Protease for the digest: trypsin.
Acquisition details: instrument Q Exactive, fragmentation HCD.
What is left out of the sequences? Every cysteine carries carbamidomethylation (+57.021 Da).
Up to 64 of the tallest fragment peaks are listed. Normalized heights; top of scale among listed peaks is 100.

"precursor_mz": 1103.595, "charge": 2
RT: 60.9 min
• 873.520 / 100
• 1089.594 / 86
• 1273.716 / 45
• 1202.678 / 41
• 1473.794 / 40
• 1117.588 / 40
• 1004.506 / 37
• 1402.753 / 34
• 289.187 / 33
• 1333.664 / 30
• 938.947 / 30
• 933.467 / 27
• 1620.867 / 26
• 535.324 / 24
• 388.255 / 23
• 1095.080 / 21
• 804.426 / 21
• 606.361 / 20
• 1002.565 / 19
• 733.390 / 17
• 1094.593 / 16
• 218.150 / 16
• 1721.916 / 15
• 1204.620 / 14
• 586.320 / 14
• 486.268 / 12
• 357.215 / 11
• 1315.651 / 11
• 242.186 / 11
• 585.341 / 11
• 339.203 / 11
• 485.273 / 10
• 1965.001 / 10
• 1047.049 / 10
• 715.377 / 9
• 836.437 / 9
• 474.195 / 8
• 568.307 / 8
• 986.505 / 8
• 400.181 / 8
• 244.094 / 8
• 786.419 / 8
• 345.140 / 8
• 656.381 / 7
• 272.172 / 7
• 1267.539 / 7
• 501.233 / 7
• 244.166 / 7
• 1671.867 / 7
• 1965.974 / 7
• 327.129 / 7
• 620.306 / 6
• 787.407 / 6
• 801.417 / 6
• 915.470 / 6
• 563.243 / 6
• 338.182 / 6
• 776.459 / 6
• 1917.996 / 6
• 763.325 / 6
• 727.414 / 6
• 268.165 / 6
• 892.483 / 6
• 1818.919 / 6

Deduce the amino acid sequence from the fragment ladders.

With a charge of 2+, the precursor at m/z 1103.595 amounts to 2205.175 Da as a neutral molecule.

We read the y series from the C-terminus, starting from water plus a proton (19.018):
y2 218.150: +199.132 = possibly A + K
y3 289.187: +71.037 = A
y4 388.255: +99.068 = V
y5 535.324: +147.069 = F
y6 606.361: +71.037 = A
y(n) 873.520: +267.159 = an unassigned stretch
y(n) 1002.565: +129.045 = E
y(n) 1089.594: +87.029 = S
y(n) 1202.678: +113.084 = L/I
y(n) 1273.716: +71.038 = A
y(n) 1402.753: +129.037 = E
y(n) 1473.794: +71.041 = A
y(n) 1620.867: +147.073 = F
y(n) 1721.916: +101.049 = T
y(n) 1965.001: +243.085 = possibly D + Q, or E + N, or G + W
End of the y ladder to MH+: 241.18 = possibly K + L/I

From a start of one proton (1.007), the b ions read from the N-terminal end:
b2 242.186: +241.179 = possibly K + L/I
b3 357.215: +115.029 = D
b4 485.273: +128.058 = Q
b5 586.320: +101.047 = T
b6 733.390: +147.070 = F
b7 804.426: +71.036 = A
b8 933.467: +129.041 = E
b9 1004.506: +71.039 = A
b10 1117.588: +113.082 = L/I
b11 1204.620: +87.032 = S
b12 1333.664: +129.044 = E
b(n) 1671.867: +338.203 = an unassigned stretch
b(n) 1818.919: +147.052 = F
b(n) 1917.996: +99.077 = V
Going from the last b ion to the whole peptide (MH+ minus water): 270.18 = an unassigned stretch

Reading, N- to C-terminus: [241.179 Da]DQTFAEALSE[267.159 Da]AFVA[199.132 Da] (unresolved stretches are given as masses). Mass does not tell L from I, so L stands for either.

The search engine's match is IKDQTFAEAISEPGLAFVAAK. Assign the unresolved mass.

- IK: calculated 241.179, observed 241.179
- PGL: calculated 267.158, observed 267.159
- AK: calculated 199.132, observed 199.132
Whole peptide: calculated 2205.168 Da, measured 2205.175.

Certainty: 0.99
Explained peaks: 218.150: y2 | 242.186: b2 | 244.094: internal-DQ | 268.165: internal-PGL | 289.187: y3 | 327.129: internal-DQT-H2O | 339.203: b3-H2O | 345.140: internal-DQT | 357.215: b3 | 388.255: y4 | 485.273: b4 | 486.268: internal-PGLAF | 535.324: y5 | 568.307: b5-H2O | 585.341: internal-PGLAFV | 586.320: b5 | 606.361: y6 | 715.377: b6-H2O | 733.390: b6 | 786.419: b7-H2O | 804.426: b7 | 836.437: b16^2 | 873.520: y9 | 933.467: b8 | 1002.565: y10 | 1004.506: b9 | 1047.049: y20^2 | 1089.594: y11 | 1094.593: prec-H2O^2 | 1095.080: prec-NH3^2 | 1117.588: b10 | 1202.678: y12 | 1204.620: b11 | 1273.716: y13 | 1315.651: b12-H2O | 1333.664: b12 | 1402.753: y14 | 1473.794: y15 | 1620.867: y16 | 1671.867: b16 | 1721.916: y17 | 1818.919: b17 | 1917.996: b18 | 1965.001: y19